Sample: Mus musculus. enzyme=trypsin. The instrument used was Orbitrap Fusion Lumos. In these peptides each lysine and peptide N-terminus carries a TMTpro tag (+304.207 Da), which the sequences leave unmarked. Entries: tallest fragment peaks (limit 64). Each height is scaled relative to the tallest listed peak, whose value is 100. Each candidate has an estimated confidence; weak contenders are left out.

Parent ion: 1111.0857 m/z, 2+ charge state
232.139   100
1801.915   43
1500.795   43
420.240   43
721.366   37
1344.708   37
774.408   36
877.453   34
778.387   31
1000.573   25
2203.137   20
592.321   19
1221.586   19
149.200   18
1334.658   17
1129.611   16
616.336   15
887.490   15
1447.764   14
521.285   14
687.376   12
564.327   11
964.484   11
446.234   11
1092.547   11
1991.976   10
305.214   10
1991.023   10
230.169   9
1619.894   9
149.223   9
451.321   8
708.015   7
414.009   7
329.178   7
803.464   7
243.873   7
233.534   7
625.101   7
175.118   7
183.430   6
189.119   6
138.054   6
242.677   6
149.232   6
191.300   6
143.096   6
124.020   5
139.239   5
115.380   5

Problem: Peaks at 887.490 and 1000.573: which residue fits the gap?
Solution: Observed 113.083, residue mass 113.084, matched to leucine or isoleucine (L/I).

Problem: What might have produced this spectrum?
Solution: DTAEGVSQELISAGLVDGR
ID confidence: very strong, 99%

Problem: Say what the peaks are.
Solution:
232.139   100 y2
1801.915   43 y18
1500.795   43 y15
420.240   43 b1
721.366   37 b4
1344.708   37 y13
774.408   36 y8
877.453   34 b6
778.387   31 b5
1000.573   25 y10
2203.137   20 unassigned
592.321   19 b3
1221.586   19 b9
149.200   18 unassigned
1334.658   17 b10
1129.611   16 y11
616.336   15 y6
887.490   15 y9
1447.764   14 b11
521.285   14 b2
687.376   12 y7
564.327   11 a3
964.484   11 b7
446.234   11 y4
1092.547   11 b8
1991.976   10 unassigned
305.214   10 cleaved tag
1991.023   10 unassigned
230.169   9 unassigned
1619.894   9 unassigned
149.223   9 unassigned
451.321   8 unassigned
708.015   7 unassigned
414.009   7 unassigned
329.178   7 int ISAG
803.464   7 unassigned
243.873   7 unassigned
233.534   7 unassigned
625.101   7 unassigned
175.118   7 y1
183.430   6 unassigned
189.119   6 unassigned
138.054   6 unassigned
242.677   6 unassigned
149.232   6 unassigned
191.300   6 unassigned
143.096   6 unassigned
124.020   5 unassigned
139.239   5 unassigned
115.380   5 unassigned

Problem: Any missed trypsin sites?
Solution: No site was missed.

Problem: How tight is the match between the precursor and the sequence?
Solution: The calculated m/z is 1111.0852, so the error is +0.5 ppm.

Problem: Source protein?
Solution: Serine/threonine-protein kinase OSR1 (Oxsr1, Q6P9R2), residues 459 to 477; it is shared, with other genes numbering 1.